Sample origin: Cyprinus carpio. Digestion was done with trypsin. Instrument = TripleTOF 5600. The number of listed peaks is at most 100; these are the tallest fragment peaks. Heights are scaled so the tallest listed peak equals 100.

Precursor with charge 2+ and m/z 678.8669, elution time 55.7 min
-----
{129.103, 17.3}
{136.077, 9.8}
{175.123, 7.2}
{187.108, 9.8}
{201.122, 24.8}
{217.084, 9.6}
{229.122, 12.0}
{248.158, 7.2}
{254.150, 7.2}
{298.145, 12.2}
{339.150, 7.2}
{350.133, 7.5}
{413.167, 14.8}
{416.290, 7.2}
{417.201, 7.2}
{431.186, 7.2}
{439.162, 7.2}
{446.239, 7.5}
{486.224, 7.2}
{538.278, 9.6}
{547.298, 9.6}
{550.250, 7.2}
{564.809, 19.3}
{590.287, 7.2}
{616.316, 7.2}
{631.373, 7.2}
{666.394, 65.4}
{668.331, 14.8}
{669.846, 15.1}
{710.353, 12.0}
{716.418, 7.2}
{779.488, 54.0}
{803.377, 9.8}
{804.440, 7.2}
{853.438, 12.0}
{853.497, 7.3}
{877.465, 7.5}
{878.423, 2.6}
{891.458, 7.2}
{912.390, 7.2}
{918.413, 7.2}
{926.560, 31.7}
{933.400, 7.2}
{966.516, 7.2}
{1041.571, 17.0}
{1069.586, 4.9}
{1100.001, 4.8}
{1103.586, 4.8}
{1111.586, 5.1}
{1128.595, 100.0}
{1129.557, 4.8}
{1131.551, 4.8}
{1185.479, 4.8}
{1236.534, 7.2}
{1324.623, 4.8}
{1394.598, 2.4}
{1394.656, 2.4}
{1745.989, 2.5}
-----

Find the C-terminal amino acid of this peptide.
R, arginine.

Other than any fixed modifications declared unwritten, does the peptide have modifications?
No, none to report.

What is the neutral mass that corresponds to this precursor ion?
1355.719 Da, i.e. (m/z − 1.00728) × 2.

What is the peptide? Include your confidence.
EVSDFISYLKR
Conf.: 0.90
Not ruled out: none in contention

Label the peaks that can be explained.
136.077 [imm(Y)] | 187.108 [VS internal] | 201.122 [a2] | 229.122 [b2] | 298.145 [b3-H2O] | 413.167 [b4-H2O] | 416.290 [y3] | 431.186 [b4] | 564.809 [y9 2+] | 666.394 [y5] | 669.846 [precursor-H2O 2+] | 779.488 [y6] | 926.560 [y7] | 1041.571 [y8] | 1111.586 [y9-NH3] | 1128.595 [y9]

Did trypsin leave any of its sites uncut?
The sequence shows 1: after K10.

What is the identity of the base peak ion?
Peak m/z 1128.595 -> y9: the last 9 residues (SDFISYLKR), charge 1+.

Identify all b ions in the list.
b2 and b4.

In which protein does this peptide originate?
Protein disulfide-isomerase (LOC109050698, A0A8C1IGN7), residues 477 to 487 (shared; other genes: 10).